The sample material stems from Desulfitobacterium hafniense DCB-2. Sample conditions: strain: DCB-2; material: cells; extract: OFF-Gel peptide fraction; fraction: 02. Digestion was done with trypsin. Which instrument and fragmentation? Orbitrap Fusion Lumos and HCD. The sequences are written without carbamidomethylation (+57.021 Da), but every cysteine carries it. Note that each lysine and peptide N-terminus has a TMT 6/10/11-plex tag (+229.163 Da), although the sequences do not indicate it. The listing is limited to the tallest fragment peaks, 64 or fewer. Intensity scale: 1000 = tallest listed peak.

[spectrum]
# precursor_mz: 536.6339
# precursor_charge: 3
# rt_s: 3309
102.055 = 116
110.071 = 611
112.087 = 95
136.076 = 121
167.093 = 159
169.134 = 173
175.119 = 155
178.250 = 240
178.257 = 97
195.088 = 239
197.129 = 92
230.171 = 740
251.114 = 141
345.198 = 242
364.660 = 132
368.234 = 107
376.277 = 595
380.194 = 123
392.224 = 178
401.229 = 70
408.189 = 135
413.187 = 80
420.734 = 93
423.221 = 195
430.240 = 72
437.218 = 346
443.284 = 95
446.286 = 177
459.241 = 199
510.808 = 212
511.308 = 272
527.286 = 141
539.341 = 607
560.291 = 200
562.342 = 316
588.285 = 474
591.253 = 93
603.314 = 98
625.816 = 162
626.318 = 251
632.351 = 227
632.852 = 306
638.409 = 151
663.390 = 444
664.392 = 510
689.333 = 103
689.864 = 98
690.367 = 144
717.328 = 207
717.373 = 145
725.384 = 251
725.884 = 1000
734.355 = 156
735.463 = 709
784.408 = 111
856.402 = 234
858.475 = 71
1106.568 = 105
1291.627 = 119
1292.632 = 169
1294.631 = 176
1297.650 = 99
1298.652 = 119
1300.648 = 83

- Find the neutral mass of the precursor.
  1606.880 Da = 3 × (m/z − 1.00728).

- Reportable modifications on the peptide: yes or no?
  Yes, it has deamidation on Q4.

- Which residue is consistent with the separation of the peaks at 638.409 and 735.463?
  The interval measures 97.054 and matches proline (P), residue mass 97.053.

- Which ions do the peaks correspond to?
  376.28 y1, 539.34 y2, 638.41 y3, 735.46 y4, 368.23 y4++, 446.29 y5++, 510.81 y6++, 632.35 y8++, 345.20 b1, 459.24 b2, 588.29 b3, 717.33 b4, 437.22 b5++, 856.40 b5-NH3, 560.29 a3, 689.33 a4, 102.06 imm. E, 112.09 imm. R-NH3, 136.08 imm. Y, 230.17 whole tag, 511.31 y6++ isotope, 632.85 y8++ isotope

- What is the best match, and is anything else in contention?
  1. DNEQ(deam)RPVYK 99%